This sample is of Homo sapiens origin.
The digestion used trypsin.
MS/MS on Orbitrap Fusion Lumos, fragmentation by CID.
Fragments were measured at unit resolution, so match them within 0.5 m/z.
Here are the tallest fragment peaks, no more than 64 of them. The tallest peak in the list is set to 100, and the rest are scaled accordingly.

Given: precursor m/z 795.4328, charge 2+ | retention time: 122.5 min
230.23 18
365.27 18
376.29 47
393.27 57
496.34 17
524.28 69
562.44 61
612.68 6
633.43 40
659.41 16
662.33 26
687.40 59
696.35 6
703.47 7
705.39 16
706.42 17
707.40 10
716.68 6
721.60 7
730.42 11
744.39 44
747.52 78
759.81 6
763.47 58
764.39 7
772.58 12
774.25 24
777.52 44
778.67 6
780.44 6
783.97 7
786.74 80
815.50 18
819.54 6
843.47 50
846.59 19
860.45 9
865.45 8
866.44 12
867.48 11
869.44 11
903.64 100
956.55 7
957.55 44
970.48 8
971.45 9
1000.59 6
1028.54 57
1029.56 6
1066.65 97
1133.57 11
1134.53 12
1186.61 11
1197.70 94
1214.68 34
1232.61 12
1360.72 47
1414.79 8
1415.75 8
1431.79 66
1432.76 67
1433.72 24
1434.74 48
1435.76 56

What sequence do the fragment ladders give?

With m/z 795.4328 and charge 2+, the precursor has a neutral mass of 1588.851 Da.

Reading from the C-terminal end, the y series starts at water plus a proton (19.018):
y1 376.29: +357.27 = K(+229.16)
y2 562.44: +186.15 = W
y3 633.43: +70.99 = A
y4 747.52: +114.09 = N
y5 846.59: +99.07 = V
y6 903.64: +57.05 = G
y7 1066.65: +163.01 = Y
y8 1197.70: +131.05 = M
The last y ion falls 392.16 short of MH+, which corresponds to Y with the terminal +229.16

b ladder, read from the N-terminal end, beginning with a proton (1.007):
b1 393.27: +392.26 = Y with the terminal +229.16
b2 524.28: +131.01 = M
b3 687.40: +163.12 = Y
b4 744.39: +56.99 = G
b5 843.47: +99.08 = V
b6 957.55: +114.08 = N
b7 1028.54: +70.99 = A
b8 1214.68: +186.14 = W
Subtract the last b ion from the whole peptide (MH+, less water): 357.17 = K(+229.16)

For the matched peptide, (tmt)-YMYGVNAWK(tmt), the calculated mass is 1588.848 Da.

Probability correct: 99%
Fragment matches: 365.27: a1+, 376.29: y1+, 393.27: b1+, 496.34: a2+, 524.28: b2+, 562.44: y2+, 633.43: y3+, 659.41: a3+, 687.40: b3+, 730.42: y4-NH3+, 744.39: b4+, 747.52: y4+, 786.74: parent-H2O++, 815.50: a5+, 843.47: b5+, 846.59: y5+, 903.64: y6+, 957.55: b6+, 1000.59: a7+, 1028.54: b7+, 1029.56: b7+ isotope, 1066.65: y7+, 1186.61: a8+, 1197.70: y8+, 1214.68: b8+